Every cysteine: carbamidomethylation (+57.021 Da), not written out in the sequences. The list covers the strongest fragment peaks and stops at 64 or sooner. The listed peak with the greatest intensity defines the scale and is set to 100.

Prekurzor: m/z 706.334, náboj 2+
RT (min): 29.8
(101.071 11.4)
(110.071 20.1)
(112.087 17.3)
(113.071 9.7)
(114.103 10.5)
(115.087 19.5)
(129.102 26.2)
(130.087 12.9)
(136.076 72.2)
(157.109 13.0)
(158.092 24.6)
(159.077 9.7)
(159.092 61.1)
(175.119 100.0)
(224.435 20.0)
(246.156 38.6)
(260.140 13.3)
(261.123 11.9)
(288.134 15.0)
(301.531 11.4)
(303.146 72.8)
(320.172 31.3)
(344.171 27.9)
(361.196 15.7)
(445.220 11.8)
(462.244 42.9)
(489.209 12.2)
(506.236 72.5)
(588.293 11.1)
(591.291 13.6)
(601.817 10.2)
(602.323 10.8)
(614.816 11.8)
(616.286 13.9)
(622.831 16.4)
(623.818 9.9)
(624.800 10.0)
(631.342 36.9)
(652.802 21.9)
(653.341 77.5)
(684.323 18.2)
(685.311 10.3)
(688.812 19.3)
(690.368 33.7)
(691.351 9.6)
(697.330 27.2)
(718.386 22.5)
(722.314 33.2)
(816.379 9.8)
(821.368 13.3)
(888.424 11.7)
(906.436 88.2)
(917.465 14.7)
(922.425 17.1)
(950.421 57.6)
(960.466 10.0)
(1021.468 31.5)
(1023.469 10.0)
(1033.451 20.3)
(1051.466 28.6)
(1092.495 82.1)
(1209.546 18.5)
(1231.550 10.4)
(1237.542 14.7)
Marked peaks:
| m/z | ion |
|---|---|
| 112.09 | immonium R-NH3 |
| 136.08 | immonium Y |
| 157.11 | y1-H2O+ |
| 158.09 | y1-NH3+ |
| 159.09 | immonium W |
| 175.12 | y1+ |
| 288.13 | b5-H2O++ |
| 303.15 | b2-NH3+ |
| 320.17 | b2+ |
| 344.17 | y2-NH3+ |
| 361.20 | y2+ |
| 445.22 | y3-NH3+ |
| 462.24 | y3+ |
| 489.21 | b4-NH3+ |
| 506.24 | b4+ |
| 591.29 | y4+ |
| 616.29 | y10-NH3++ |
| 624.80 | y10++ |
| 690.37 | y5+ |
| 697.33 | precursor-H2O++ |
| 722.31 | b6+ |
| 821.37 | b7+ |
| 888.42 | y7-H2O+ |
| 906.44 | y7+ |
| 922.43 | a8+ |
| 950.42 | b8+ |
| 1021.47 | y8+ |
| 1023.47 | a9+ |
| 1033.45 | b9-H2O+ |
| 1051.47 | b9+ |
| 1092.50 | y9+ |
| 1209.55 | a10+ |
| 1231.55 | y10-NH3+ |
| 1237.54 | b10+ |
Best hit: YRADSEVETWR
How sure: 99%
PTMs: none
Molecular formula: C61H90N18O21
Theoretical neutral mass: 1410.6528 Da
Matched intensity: 68%
Bond coverage: 9 of 10
Species: Streptomyces peucetius
Residues whose order the peaks leave open: S5-E6

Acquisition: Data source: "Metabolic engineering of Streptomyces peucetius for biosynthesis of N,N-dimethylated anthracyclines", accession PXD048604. The sample material stems from Streptomyces peucetius subsp. caesius. The protein sample was treated with trypsin for digestion. Spectra from Q Exactive HF, fragmentation method HCD.